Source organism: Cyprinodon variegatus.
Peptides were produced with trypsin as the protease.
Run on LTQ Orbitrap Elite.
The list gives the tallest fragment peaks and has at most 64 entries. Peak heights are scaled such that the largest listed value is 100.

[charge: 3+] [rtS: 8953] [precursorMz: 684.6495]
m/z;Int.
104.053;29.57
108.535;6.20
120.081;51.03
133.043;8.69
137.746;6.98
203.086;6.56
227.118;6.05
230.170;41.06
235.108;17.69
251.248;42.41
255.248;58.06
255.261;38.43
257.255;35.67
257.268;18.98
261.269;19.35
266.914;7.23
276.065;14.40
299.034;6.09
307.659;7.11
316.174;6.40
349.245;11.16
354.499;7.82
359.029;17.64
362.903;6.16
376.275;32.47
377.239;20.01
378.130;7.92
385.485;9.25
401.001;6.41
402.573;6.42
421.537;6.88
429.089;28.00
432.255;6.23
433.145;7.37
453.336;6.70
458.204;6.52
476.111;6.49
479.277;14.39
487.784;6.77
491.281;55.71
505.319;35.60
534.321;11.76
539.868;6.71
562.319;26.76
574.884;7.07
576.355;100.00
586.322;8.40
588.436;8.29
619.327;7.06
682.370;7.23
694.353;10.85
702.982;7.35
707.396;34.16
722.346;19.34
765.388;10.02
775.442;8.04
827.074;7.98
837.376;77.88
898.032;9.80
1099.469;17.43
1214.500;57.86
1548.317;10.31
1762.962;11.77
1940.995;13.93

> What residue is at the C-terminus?
Lysine (K).

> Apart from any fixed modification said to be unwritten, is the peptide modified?
Affirmative: a TMT 6/10/11-plex tag on the N-terminus, carbamidomethylation on C4 and a TMT 6/10/11-plex tag on K13.

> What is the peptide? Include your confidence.
(tmt)-FNAC(cam)DFDDMMAEK(tmt)
Estimated probability: 0.99
Next best: none found

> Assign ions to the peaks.
y1	376.28
y2	505.32
y3	576.36
y4	707.40
b1	377.24
b2	491.28
b3	562.32
b4	722.35
b5	837.38
b7	1099.47
b8	1214.50
a1	349.25
a3	534.32
a4	694.35
MA internal	203.09
C(cam)D internal	276.07
DFD internal	378.13
M immonium	104.05
F immonium	120.08
C(cam) immonium	133.04
whole tag	230.17

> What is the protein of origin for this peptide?
Ribosomal protein L10 (A0A3Q2E1S8), residues 176 to 188; it is shared, with other genes numbering 1.

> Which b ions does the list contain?
b1, b2, b3, b4, b5, b7 and b8.